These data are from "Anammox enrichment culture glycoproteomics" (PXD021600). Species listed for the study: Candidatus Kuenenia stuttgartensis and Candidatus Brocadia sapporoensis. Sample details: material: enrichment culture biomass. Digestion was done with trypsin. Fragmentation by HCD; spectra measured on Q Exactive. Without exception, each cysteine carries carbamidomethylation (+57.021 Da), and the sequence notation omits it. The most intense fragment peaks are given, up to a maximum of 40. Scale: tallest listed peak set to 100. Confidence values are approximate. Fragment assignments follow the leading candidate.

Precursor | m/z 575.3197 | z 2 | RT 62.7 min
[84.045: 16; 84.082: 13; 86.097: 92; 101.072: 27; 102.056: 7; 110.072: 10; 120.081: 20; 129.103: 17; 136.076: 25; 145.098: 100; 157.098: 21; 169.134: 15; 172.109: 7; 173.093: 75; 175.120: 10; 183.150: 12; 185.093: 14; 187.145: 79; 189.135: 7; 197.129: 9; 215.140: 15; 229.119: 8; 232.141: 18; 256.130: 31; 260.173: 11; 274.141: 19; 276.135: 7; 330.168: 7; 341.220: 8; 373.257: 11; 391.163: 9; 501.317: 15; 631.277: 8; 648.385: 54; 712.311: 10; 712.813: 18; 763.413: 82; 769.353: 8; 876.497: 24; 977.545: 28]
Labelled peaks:
189.135  y1
260.173  y2
373.257  y3
501.317  y4
648.385  y5
763.413  y6
876.497  y7
977.545  y8
173.093  b2
274.141  b3
172.109  y1-NH3
256.130  b3-H2O
145.098  a2
187.145  int. TI-CO
197.129  int. TI-H2O
215.140  int. TI
229.119  int. ID
276.135  int. FQ
330.168  int. TID
391.163  int. DFQ
84.045  Q-NH3 immonium
86.097  L/I immonium
101.072  Q immonium
120.081  F immonium
Suggested sequence: TATIDFQLAR(+14.02), 90%
Modifications: methylation on R10
Molecular formula: C51H84N14O16
Calculated monoisotopic mass: 1148.6190 Da
Intensity explained: 78%
Cleavages seen: 8 of 9
Neutral mass: 1148.625 Da
Residues the ladder does not order: T1-A2